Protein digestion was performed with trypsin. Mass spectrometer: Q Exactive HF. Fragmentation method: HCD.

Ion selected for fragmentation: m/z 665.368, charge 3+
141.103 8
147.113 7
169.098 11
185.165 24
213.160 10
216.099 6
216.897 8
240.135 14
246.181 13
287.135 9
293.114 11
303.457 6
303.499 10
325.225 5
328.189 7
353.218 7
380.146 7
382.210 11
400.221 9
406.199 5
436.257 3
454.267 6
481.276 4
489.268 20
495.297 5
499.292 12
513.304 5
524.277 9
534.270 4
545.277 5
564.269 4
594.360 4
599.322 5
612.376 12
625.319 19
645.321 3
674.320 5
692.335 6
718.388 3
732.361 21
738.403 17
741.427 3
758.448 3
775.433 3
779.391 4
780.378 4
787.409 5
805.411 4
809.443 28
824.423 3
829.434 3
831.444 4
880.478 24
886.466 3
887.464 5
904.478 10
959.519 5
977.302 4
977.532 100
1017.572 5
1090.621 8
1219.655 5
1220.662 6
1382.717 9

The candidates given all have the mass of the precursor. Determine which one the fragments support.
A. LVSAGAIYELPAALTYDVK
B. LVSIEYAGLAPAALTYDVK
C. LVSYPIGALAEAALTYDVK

(A)

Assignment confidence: almost certain, 99%
Assigned peaks:
int. PA-CO 141.103
y1 147.113
int. PA 169.098
a2 185.165
b2 213.160
int. SAG 216.099
int. PAA 240.135
y2 246.181
int. SAGA 287.135
int. YE 293.114
b4-H2O 353.218
int. TYD 380.146
int. IYE 406.199
int. PAALT 454.267
b6-H2O 481.276
y9++ 489.268
b6 499.292
y4 524.277
b7-H2O 594.360
b7 612.376
y5 625.319
y6 738.403
b8 775.433
y7 809.443
y8 880.478
b9-H2O 886.466
b9 904.478
y9-H2O 959.519
y9 977.532
b10 1017.572
y10 1090.621
y11 1219.655
y11 isotope 1220.662
y12 1382.717